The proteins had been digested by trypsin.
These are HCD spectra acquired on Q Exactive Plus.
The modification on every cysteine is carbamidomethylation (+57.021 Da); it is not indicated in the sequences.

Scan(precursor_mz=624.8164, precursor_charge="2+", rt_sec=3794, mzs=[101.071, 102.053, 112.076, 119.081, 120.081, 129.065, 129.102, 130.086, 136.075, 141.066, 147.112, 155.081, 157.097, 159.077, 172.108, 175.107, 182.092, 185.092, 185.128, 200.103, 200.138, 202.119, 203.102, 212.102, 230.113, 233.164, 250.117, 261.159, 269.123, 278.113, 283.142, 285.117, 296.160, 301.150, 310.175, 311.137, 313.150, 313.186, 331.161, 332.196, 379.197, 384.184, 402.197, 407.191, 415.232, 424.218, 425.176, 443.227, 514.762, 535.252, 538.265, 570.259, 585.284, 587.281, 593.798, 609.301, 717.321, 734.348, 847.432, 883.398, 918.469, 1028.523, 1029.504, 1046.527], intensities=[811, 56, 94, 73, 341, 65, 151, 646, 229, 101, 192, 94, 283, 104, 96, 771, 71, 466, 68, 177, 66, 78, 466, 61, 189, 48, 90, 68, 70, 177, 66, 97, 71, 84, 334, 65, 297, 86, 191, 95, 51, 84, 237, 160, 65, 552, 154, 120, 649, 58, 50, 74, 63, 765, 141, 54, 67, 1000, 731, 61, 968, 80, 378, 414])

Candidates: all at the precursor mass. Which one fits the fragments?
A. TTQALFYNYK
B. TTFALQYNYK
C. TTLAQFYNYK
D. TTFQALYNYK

Answer: A
Tally of matched b and y ions: 11 for A, 6 for B, 7 for C and 6 for D.

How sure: secure, 99%
Ions assigned:
101.071 imm Q
120.081 imm F
129.102 y1-H2O
130.086 y1-NH3
136.075 imm Y
147.112 y1
172.108 int QA-CO
175.107 a2
185.092 b2-H2O
185.128 int AL
200.103 int QA
202.119 int TQ-CO
203.102 b2
212.102 int TQ-H2O
230.113 int TQ
233.164 int LF-CO
250.117 int YN-CO
261.159 int LF
278.113 int YN
283.142 int FY-CO
301.150 int TQA
310.175 y2
311.137 int FY
313.150 b3-H2O
313.186 int QAL
331.161 b3
332.196 int ALF
384.184 b4-H2O
402.197 b4
407.191 y3-NH3
424.218 y3
538.265 int LFYN
570.259 y4-NH3
587.281 y4
717.321 y5-NH3
734.348 y5
847.432 y6
918.469 y7
1029.504 y8-NH3
1046.527 y8